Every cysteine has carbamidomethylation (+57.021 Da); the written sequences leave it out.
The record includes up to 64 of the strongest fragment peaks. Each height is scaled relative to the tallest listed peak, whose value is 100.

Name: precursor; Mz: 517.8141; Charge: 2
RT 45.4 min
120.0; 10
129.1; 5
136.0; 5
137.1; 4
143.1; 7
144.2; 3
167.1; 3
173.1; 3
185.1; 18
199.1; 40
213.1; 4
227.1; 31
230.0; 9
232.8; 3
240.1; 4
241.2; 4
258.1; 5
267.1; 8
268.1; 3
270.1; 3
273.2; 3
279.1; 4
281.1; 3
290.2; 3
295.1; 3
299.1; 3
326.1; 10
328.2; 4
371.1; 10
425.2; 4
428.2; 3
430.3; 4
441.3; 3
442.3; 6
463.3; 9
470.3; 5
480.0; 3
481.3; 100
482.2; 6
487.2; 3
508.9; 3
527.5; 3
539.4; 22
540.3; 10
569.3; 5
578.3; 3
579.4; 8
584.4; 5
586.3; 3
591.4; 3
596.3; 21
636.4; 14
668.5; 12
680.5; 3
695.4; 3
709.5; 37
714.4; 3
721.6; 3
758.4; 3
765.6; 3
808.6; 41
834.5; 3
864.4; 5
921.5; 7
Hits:
1. LLVLDPAQR(+10) (confidence 99%)
Formula: C40[13C]6H81N9[15N]4O13; Mass error: -2.2 ppm; Intensity explained: 58%; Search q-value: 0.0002; Source protein: Cyclin-dependent kinase 9 (CDK9, P50750); Location: 295-303; Protein's organism: Homo sapiens; Measured neutral mass: 1033.614 Da; Order not shown by the fragments: P6-Q8
Annotated peaks: 185.1 y1 | 481.3 y4 | 241.2 y4²⁺ | 596.3 y5 | 709.5 y6 | 808.6 y7 | 921.5 y8 | 227.1 b2 | 326.1 b3 | 167.1 y1-H2O | 463.3 y4-H2O | 578.3 y5-H2O | 579.4 y5-NH3 | 199.1 a2 | 482.2 y4 isotope

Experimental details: The sample analysed here came from Homo sapiens. Conditions of this sample: strain: HEK293 Flp-In T-REx; material: whole cell lysate; medium: SILAC DMEM high glucose with 10% dialyzed FBS; time: 72 h after siRNA transfection; silac mix: TRABD siRNA versus non-targeting siRNA. Protein digestion was performed with trypsin. These are HCD spectra acquired on Orbitrap Ascend. Fragment masses are of low resolution, good to about 0.5 m/z.